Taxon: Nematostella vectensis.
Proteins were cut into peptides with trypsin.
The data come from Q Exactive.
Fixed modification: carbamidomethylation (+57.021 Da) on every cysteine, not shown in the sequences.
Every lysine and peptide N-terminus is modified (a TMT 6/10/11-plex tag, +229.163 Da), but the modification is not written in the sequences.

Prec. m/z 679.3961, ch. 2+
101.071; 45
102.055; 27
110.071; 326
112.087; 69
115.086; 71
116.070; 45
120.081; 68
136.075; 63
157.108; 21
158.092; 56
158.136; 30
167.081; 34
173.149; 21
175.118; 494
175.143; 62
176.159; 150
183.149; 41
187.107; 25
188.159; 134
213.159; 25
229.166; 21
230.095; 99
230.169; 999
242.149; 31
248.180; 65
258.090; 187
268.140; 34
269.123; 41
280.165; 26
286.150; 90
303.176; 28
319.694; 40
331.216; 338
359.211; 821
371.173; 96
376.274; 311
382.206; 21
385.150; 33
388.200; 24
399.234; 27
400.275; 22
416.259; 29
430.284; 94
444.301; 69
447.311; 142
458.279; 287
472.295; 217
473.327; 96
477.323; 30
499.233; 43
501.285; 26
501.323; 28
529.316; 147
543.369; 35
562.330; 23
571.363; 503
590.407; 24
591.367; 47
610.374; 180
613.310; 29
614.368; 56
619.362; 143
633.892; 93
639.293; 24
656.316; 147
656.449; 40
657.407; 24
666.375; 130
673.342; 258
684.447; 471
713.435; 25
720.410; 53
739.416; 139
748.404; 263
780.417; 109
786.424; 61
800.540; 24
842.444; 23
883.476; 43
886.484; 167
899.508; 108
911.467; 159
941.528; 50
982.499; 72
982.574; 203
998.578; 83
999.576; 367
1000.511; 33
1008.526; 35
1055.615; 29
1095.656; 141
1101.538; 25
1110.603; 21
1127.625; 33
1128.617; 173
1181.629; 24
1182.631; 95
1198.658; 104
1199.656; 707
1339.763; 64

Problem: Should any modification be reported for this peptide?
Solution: No.

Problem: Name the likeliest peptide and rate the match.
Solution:
1) ELFEYAK, 90%

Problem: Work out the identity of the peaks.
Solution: 376.27 (y1), 447.31 (y2), 610.37 (y3), 739.42 (y4), 886.48 (y5), 999.58 (y6), 359.21 (b1), 472.30 (b2), 619.36 (b3), 748.40 (b4), 911.47 (b5), 982.50 (b6), 430.28 (y2-NH3), 331.22 (a1), 444.30 (a2), 591.37 (a3), 720.41 (a4), 883.48 (a5), 102.06 (Imm-E), 120.08 (Imm-F), 136.08 (Imm-Y), 230.17 (intact tag)

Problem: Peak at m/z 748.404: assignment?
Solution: The signal at m/z 748.404 is annotated b4: the first 4 residues (ELFE), charge 1+.

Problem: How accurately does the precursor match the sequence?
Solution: That is an error of +6.0 ppm, since the calculated m/z is 679.3920.

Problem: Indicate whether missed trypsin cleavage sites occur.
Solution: None were missed.